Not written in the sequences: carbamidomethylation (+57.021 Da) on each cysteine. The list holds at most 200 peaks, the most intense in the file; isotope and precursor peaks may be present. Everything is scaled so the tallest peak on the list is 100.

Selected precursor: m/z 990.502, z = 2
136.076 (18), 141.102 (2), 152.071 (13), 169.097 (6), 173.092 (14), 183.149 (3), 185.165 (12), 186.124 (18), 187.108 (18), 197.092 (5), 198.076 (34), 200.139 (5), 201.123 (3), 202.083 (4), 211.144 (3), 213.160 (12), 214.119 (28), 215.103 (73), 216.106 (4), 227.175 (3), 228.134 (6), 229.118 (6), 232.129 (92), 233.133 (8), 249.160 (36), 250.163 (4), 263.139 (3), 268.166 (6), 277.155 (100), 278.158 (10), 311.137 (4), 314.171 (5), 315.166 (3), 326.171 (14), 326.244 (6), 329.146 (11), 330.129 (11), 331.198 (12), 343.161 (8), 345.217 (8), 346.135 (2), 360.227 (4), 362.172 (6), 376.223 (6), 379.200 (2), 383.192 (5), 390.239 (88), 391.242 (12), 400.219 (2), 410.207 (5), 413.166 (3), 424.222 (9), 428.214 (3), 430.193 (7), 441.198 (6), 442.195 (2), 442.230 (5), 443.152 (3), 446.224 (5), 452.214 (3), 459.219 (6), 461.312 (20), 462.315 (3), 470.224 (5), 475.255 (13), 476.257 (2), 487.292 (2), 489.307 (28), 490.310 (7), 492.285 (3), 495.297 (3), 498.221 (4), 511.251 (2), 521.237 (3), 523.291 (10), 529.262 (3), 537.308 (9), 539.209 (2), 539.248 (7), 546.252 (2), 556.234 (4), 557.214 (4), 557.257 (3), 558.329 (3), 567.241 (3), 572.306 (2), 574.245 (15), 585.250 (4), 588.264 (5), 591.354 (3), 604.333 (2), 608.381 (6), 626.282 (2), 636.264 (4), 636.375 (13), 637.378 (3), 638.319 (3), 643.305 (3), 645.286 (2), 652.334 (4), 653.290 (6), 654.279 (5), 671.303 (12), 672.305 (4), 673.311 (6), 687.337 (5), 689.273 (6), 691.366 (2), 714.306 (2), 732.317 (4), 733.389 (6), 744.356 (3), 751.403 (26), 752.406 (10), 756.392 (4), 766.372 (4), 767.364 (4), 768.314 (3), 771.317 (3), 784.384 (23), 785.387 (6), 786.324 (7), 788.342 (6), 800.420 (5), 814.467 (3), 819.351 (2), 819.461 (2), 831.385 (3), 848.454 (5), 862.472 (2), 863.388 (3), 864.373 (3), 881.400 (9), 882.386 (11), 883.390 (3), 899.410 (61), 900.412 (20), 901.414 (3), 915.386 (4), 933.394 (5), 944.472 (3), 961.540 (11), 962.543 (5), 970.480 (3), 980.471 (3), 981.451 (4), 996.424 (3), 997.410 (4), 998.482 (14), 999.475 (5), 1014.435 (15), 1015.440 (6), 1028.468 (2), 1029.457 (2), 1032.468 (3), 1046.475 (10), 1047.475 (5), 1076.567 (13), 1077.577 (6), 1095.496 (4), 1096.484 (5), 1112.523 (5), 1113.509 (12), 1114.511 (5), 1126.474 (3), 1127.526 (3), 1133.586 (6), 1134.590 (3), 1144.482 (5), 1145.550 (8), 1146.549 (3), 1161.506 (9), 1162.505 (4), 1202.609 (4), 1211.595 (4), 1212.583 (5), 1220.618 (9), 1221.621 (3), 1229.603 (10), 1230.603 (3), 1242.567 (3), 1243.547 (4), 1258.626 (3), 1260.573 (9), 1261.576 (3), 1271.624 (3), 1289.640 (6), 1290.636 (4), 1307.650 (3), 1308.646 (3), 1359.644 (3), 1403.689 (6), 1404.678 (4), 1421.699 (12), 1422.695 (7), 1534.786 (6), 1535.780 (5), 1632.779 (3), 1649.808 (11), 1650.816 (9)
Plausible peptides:
  YLLVFDPLDGSSNIDVNV (99%)
Modifications: none
Matched intensity: 56%
Backbone bonds with an ion: 15 of 17
Measured neutral mass: 1978.989 Da
Order not fixed by the main ion series: Y1-L2, N17-V18
Annotated peaks: imm(Y) 136.076, internal PL-CO 183.149, internal LV-CO 185.165, internal NI-CO 200.139, internal LD-CO 201.123, internal SN 202.083, internal PL 211.144, internal LV 213.160, y2-H2O 214.119, y2-NH3 215.103, y2-NH3 13C 216.106, internal LL 227.175, internal NI 228.134, internal LD 229.118, y2 232.129, y2 13C 233.133, a2 249.160, a2 13C 250.163, b2 277.155, b2 13C 278.158, y3-NH3 314.171, internal SNI 315.166, internal DPL 326.171, internal LLV 326.244, internal DVN 329.146, y3 331.198, internal NID 343.161, internal GSSN 346.135, internal LVF 360.227, internal VFD 362.172, internal PLDG 383.192, b3 390.239, b3 13C 391.242, y4-H2O 428.214, internal SNID 430.193, internal DPLD 441.198, internal NIDV 442.230, y4 446.224, a4 461.312, a4 13C 462.315, internal PLDGS 470.224, internal LVFD 475.255, internal LVFD 13C 476.257, b4 489.307, b4 13C 490.310, internal PLDGSS 557.257, a5 608.381, b5 636.375, b5 13C 637.378, b6-H2O 733.389, b6 751.403, b6 13C 752.406, b7 848.454, b8 961.540, b8 13C 962.543, b9 1076.567, b9 13C 1077.577, b10 1133.586, b10 13C 1134.590, b11-H2O 1202.609, y12-H2O 1211.595, y12-NH3 1212.583, b11 1220.618, b11 13C 1221.621, y12 1229.603, y12 13C 1230.603, b12-H2O 1289.640, b12-H2O 13C 1290.636, b12 1307.650, b12 13C 1308.646, b13-H2O 1403.689, b13 1421.699, b13 13C 1422.695, b14 1534.786, b14 13C 1535.780, b15-NH3 1632.779, b15 1649.808, b15 13C 1650.816

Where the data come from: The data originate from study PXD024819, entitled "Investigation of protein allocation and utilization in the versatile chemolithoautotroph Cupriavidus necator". Organism: Cupriavidus necator H16. Sample conditions: strain: H16 (DSM 428); genome: GCA_000009285.2; material: whole cells; setting: chemostat steady state; medium: minimal medium, ammonium limitation (fructose carbon source); dilution rate: 0.25 per hour. Protease for the digest: trypsin. Spectra from Q Exactive HF, fragmentation method HCD.